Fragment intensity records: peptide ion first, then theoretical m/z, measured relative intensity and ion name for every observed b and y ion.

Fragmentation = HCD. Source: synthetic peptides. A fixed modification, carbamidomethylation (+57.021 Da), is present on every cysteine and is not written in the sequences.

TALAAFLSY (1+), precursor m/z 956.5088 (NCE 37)
173.09:70 <b2>
182.08:12 <y1>
269.11:29 <y2>
286.18:100 <b3>
357.21:66 <b4>
382.20:2 <y3>
428.25:37 <b5>
575.32:7 <b6>

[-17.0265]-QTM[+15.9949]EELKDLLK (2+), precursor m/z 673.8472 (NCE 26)
147.11:100 <y1>
213.09:3 <b2>
260.20:42 <y2>
360.12:30 <b3>
373.28:59 <y3>
429.77:2 <y7^2+>
487.71:5 <b8^2+>
488.31:36 <y4>
489.16:40 <b4>
494.29:6 <y8^2+>
567.81:25 <y9^2+>
616.40:46 <y5>
618.21:60 <b5>
618.33:4 <y10^2+>
729.49:47 <y6>
731.29:22 <b6>
858.53:30 <y7>
974.41:62 <b8>
987.57:23 <y8>
1087.50:42 <b9>
1200.58:28 <b10>

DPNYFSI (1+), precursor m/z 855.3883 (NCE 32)
213.09:32 <b2>
219.13:8 <y2>
327.13:100 <b3>
366.20:3 <y3>
490.19:57 <b4>
637.26:14 <b5>
724.29:3 <b6>

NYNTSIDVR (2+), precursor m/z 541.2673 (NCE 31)
175.12:9 <y1>
274.19:86 <y2>
278.11:29 <b2>
389.21:10 <y3>
392.16:6 <b3>
502.30:10 <y4>
589.33:29 <y5>
690.38:39 <y6>
804.42:100 <y7>
967.48:4 <y8>

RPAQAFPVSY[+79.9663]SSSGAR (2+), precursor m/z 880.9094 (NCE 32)
175.12:44 <y1>
246.16:5 <y2>
254.16:100 <b2>
303.18:9 <y3>
325.20:6 <b3>
390.21:8 <y4>
453.26:9 <b4>
524.29:16 <b5>
564.27:8 <y6>
671.36:54 <b6>
768.42:5 <b7>
807.30:7 <y7>
867.48:21 <b8>
894.34:15 <y8>
954.52:12 <b9>
993.40:5 <y9>
1090.46:57 <y10>
1237.52:13 <y11>
1308.56:12 <y12>
1507.66:42 <y14>
1586.70:10 <b15>
1604.71:8 <y15>

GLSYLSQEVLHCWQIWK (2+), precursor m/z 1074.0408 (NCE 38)
147.11:31 <y1>
171.11:42 <b2>
258.14:83 <b3>
333.19:100 <y2>
421.21:22 <b4>
446.28:26 <y3>
534.29:14 <b5>
574.33:17 <y4>
694.34:20 <b12^2+>
760.41:26 <y5>
807.40:4 <y12^2+>
920.44:42 <y6>
1057.50:45 <y7>
1170.59:20 <y8>
1227.64:6 <b11>
1269.66:10 <y9>
1398.70:5 <y10>
1613.79:11 <y12>

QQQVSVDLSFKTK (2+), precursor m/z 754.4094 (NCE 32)
147.11:14 <y1>
248.16:27 <y2>
257.12:34 <b2>
376.26:23 <y3>
385.18:14 <b3>
484.25:6 <b4>
523.32:14 <y4>
610.36:20 <y5>
626.35:8 <y11^2+>
723.44:26 <y6>
838.47:32 <y7>
937.54:19 <y8>
1024.57:100 <y9>
1123.64:37 <y10>
1251.69:22 <y11>

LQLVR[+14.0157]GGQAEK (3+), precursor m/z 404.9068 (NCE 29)
147.11:25 <y1>
242.15:20 <b2>
276.16:7 <y2>
347.19:5 <y3>
380.21:4 <y7^2+>
429.74:14 <y8^2+>
486.29:100 <y9^2+>
532.27:2 <y5>
533.80:1 <b10^2+>
550.31:54 <y10^2+>
589.29:6 <y6>
759.41:2 <y7>
858.48:3 <y8>

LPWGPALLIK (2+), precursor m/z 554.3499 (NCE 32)
147.11:13 <y1>
211.14:15 <b2>
260.20:8 <y2>
373.28:5 <y3>
397.22:4 <b3>
449.28:2 <y8^2+>
454.24:4 <b4>
486.36:2 <y4>
497.81:100 <y9^2+>
622.33:10 <b6>
654.45:15 <y6>
711.48:65 <y7>
735.42:16 <b7>
848.50:11 <b8>
897.56:64 <y8>
994.61:12 <y9>

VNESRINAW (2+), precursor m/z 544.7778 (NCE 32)
205.10:73 <y1>
214.12:31 <b2>
276.13:19 <y2>
343.16:7 <b3>
390.18:2 <y3>
407.21:2 <b7^2+>
442.73:3 <b8^2+>
586.29:16 <b5>
659.36:10 <y5>
699.38:7 <b6>
746.39:53 <y6>
813.42:36 <b7>
875.44:100 <y7>
884.46:42 <b8>
989.48:87 <y8>

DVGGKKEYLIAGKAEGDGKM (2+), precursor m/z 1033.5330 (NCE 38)
215.10:35 <b2>
272.12:25 <b3>
278.15:41 <y2>
335.17:62 <y3>
457.24:52 <b5>
507.22:65 <y5>
585.34:30 <b6>
636.27:42 <y6>
707.30:66 <y7>
714.38:56 <b7>
835.40:18 <y8>
877.44:20 <b8>
892.42:74 <y9>
963.46:100 <y10>
990.53:45 <b9>
1076.54:31 <y11>
1103.61:42 <b10>
1189.62:22 <y12>
1352.69:32 <y13>
1481.73:29 <y14>
1609.83:20 <y15>

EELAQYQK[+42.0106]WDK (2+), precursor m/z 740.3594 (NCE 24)
147.11:7 <y1>
259.09:44 <b2>
262.14:17 <y2>
372.18:23 <b3>
443.21:12 <b4>
448.22:22 <y3>
455.23:1 <y6^2+>
519.26:13 <y7^2+>
554.77:13 <y8^2+>
571.27:8 <b5>
611.32:30 <y9^2+>
618.32:25 <y4>
675.84:2 <y10^2+>
734.34:4 <b6>
746.38:39 <y5>
909.45:100 <y6>
1032.50:5 <b8>
1037.51:74 <y7>
1108.54:68 <y8>
1218.58:2 <b9>
1221.63:24 <y9>
1333.61:3 <b10>